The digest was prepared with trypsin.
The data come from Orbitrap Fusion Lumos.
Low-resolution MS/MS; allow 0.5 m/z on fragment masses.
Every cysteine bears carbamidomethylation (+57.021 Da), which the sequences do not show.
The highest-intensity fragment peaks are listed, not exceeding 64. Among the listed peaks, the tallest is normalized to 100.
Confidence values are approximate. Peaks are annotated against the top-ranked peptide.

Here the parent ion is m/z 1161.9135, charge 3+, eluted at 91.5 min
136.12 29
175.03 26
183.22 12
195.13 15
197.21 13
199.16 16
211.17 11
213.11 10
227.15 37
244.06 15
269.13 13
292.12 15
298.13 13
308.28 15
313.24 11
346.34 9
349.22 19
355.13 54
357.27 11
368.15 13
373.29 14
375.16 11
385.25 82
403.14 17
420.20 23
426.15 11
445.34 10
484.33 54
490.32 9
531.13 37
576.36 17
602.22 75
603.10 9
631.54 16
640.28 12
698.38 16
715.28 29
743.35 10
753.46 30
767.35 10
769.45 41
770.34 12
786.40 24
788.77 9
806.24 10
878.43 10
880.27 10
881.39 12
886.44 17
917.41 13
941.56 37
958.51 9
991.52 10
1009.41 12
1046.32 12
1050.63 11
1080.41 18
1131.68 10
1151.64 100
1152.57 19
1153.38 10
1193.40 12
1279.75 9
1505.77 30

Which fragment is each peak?
175.03 -> y1 +R, 385.25 -> y3 +PI, 484.33 -> y4 +V, 698.38 -> y6 +TI, 769.45 -> y7 +A, 941.56 -> y9 +GD, 1151.64 -> y11 +PL, 576.36 -> y11 2+, 1279.75 -> y12 +Q, 1505.77 -> y14 +PE, 753.46 -> y14 2+, 991.52 -> y18 2+, 403.14 -> b4, 531.13 -> b5 +Q, 602.22 -> b6 +A, 715.28 -> b7 +L, 786.40 -> b8 +A, 917.41 -> b9 +M, 1080.41 -> b10 +Y, 368.15 -> y3-NH3, 375.16 -> a4, 136.12 -> imm. Y, 603.10 -> b6 isotope, 770.34 -> y7 isotope, 1152.57 -> y11 isotope

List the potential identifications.
(pyro)-QAYGQALAMYHGQTYQIAPEQPLGDATIVPIR (confidence 0.99)

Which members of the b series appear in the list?
b4, b5, b6, b7, b8, b9 and b10.

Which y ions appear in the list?
y1, y3, y4, y6, y7, y9, y11, y12, y14 and y18.

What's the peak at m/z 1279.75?
Peak m/z 1279.75 -> y12: the last 12 residues (QPLGDATIVPIR), charge 1+.